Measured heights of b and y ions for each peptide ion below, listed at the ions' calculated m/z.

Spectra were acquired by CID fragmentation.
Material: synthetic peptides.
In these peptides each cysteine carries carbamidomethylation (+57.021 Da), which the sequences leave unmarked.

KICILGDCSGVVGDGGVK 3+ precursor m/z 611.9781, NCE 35
pic 238.13 / 25 [y5(2+)]
pic 242.19 / 145 [b2]
pic 246.18 / 108 [y2]
pic 258.15 / 145 [b4(2+)]
pic 303.20 / 144 [y3]
pic 316.17 / 937 [y7(2+)]
pic 343.21 / 127 [b6(2+)]
pic 360.22 / 356 [y4]
pic 365.71 / 398 [y8(2+)]
pic 394.22 / 380 [y9(2+)]
pic 400.72 / 140 [b7(2+)]
pic 402.22 / 331 [b3]
pic 437.74 / 342 [y10(2+)]
pic 475.25 / 1154 [y5]
pic 480.74 / 411 [b8(2+)]
pic 515.30 / 1963 [b4]
pic 517.75 / 596 [y11(2+)]
pic 524.25 / 739 [b9(2+)]
pic 532.27 / 10000 [y6]
pic 552.76 / 934 [b10(2+)]
pic 602.30 / 7451 [b11(2+)]
pic 603.77 / 2964 [y13(2+)]
pic 628.39 / 1028 [b5]
pic 631.34 / 8960 [y7]
pic 651.83 / 8198 [b12(2+)]
pic 660.32 / 811 [y14(2+)]
pic 680.34 / 1176 [b13(2+)]
pic 685.41 / 276 [b6]
pic 716.86 / 679 [y15(2+)]
pic 730.41 / 814 [y8]
pic 737.86 / 276 [b14(2+)]
pic 766.37 / 355 [b15(2+)]
pic 787.43 / 1580 [y9]
pic 794.88 / 319 [b16(2+)]
pic 796.87 / 532 [y16(2+)]
pic 800.43 / 546 [b7]
pic 844.41 / 878 [b17(2+)]
pic 853.42 / 271 [y17(2+)]
pic 874.46 / 642 [y10]
pic 960.46 / 298 [b8]
pic 1034.49 / 120 [y11]
pic 1047.50 / 305 [b9]
pic 1104.52 / 454 [b10]
pic 1203.59 / 616 [b11]
pic 1206.54 / 15 [y13]
pic 1302.65 / 25 [b12]
pic 1432.71 / 7 [y15]

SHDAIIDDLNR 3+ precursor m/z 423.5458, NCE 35
pic 145.08 / 4 [y2(2+)]
pic 175.12 / 225 [y1]
pic 201.63 / 220 [y3(2+)]
pic 206.08 / 4 [b4(2+)]
pic 225.10 / 62 [b2]
pic 259.14 / 831 [y4(2+)]
pic 262.63 / 487 [b5(2+)]
pic 289.16 / 2871 [y2]
pic 316.65 / 3792 [y5(2+)]
pic 319.17 / 5864 [b6(2+)]
pic 373.20 / 4849 [y6(2+)]
pic 376.68 / 2450 [b7(2+)]
pic 402.25 / 2142 [y3]
pic 429.74 / 8 [y7(2+)]
pic 434.20 / 891 [b8(2+)]
pic 465.26 / 17 [y8(2+)]
pic 490.74 / 2220 [b9(2+)]
pic 517.27 / 3613 [y4]
pic 524.25 / 10000 [b5]
pic 547.76 / 336 [b10(2+)]
pic 591.30 / 4 [y10(2+)]
pic 632.30 / 8018 [y5]
pic 637.33 / 3235 [b6]
pic 745.38 / 499 [y6]
pic 752.36 / 499 [b7]
pic 867.38 / 486 [b8]
pic 980.47 / 5 [b9]

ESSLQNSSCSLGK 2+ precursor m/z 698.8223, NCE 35
pic 204.13 / 892 [y2]
pic 217.08 / 64 [b2]
pic 304.11 / 199 [b3]
pic 317.22 / 816 [y3]
pic 326.16 / 76 [y6(2+)]
pic 369.68 / 9 [y7(2+)]
pic 404.25 / 1620 [y4]
pic 417.20 / 370 [b4]
pic 490.73 / 793 [y9(2+)]
pic 545.26 / 760 [b5]
pic 547.27 / 1112 [y10(2+)]
pic 564.28 / 1757 [y5]
pic 590.78 / 2332 [y11(2+)]
pic 634.30 / 278 [y12(2+)]
pic 651.31 / 3879 [y6]
pic 659.30 / 560 [b6]
pic 738.35 / 4775 [y7]
pic 746.33 / 335 [b7]
pic 833.36 / 435 [b8]
pic 852.39 / 10000 [y8]
pic 980.45 / 5381 [y9]
pic 993.39 / 225 [b9]
pic 1080.43 / 237 [b10]
pic 1093.53 / 495 [y10]
pic 1180.56 / 569 [y11]
pic 1193.51 / 1047 [b11]
pic 1250.53 / 193 [b12]

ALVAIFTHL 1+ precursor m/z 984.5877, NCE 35
pic 284.20 / 190 [b3]
pic 355.23 / 735 [b4]
pic 370.21 / 1571 [y3]
pic 468.32 / 1129 [b5]
pic 517.28 / 3589 [y4]
pic 615.39 / 1526 [b6]
pic 630.36 / 1869 [y5]
pic 701.40 / 1880 [y6]
pic 716.43 / 2074 [b7]
pic 800.47 / 787 [y7]
pic 853.49 / 10000 [b8]
pic 913.55 / 96 [y8]